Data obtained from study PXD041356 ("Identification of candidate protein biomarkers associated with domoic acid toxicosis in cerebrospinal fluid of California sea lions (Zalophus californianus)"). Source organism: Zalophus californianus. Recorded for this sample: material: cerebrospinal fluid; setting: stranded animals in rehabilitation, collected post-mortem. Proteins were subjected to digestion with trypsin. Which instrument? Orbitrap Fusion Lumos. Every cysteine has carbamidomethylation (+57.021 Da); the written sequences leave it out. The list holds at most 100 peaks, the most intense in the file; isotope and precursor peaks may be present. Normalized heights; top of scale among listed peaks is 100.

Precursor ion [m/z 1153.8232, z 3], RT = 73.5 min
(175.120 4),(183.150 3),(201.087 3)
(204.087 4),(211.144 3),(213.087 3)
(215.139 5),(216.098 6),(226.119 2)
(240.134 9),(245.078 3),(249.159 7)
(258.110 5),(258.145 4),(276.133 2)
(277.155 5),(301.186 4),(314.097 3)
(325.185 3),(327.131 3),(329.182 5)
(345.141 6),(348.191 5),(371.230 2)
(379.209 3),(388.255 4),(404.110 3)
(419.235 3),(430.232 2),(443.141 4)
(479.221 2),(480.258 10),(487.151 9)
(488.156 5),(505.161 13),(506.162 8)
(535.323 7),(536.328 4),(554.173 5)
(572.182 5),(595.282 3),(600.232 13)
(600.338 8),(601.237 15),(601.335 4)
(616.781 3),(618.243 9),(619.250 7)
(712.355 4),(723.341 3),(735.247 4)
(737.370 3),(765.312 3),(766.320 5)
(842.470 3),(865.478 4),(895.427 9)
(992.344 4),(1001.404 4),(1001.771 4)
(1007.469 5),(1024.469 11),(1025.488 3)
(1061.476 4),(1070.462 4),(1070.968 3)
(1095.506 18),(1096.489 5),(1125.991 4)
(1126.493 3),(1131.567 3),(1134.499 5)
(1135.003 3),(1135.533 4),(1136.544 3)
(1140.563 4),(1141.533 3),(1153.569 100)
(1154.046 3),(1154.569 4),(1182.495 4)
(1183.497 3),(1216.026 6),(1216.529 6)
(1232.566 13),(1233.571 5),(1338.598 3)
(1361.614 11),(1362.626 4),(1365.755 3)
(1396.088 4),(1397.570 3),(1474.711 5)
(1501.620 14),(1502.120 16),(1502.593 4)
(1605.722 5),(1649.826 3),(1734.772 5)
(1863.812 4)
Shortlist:
* LSGAEPDDDEYQEFEEMLEHAETAQDFASR	confident, 99%
Elemental formula: C146H211N37O59S | Monoisotopic mass: 3458.4369 Da | Mass error: +3.2 ppm | Cleavages seen: 19 of 29 | Source protein: Vacuole membrane protein 1 isoform X1 (VMP1, A0A6J2FK97) | Order taken from the database: L1-G3, P6-E10, E13-F14, T23-A24, F27-S29
Assignments: y10 = 1095.506, y25^2 M+1 = 1502.120, y25^2 = 1501.620, y11 = 1232.566, y9 = 1024.469, y12 = 1361.614, y4 = 480.258, b3-H2O = 240.134, y8 = 895.427, int. SGA = 216.098, y20^2 = 1216.026, int. SGAE = 345.141, y20^2 M+1 = 1216.529, y14 = 1605.722, y13 = 1474.711, b4 = 329.182, y11 M+1 = 1233.571, y19^2 = 1134.499, int. GAE = 258.110, int. PDDDE = 572.182, y15 = 1734.772, int. PDDD = 443.141, y12 M+1 = 1362.626, y1 = 175.120, b3 = 258.145, y18-H2O^2 = 1061.476, int. PDDDEY = 735.247, a4 = 301.186, y16 = 1863.812, y18^2 = 1070.462, y19-NH3^2 = 1125.991, y5 = 595.282, y19-NH3^2 M+1 = 1126.493, y19^2 M+1 = 1135.003, y11^2 = 616.781, y6 = 723.341, y18^2 M+1 = 1070.968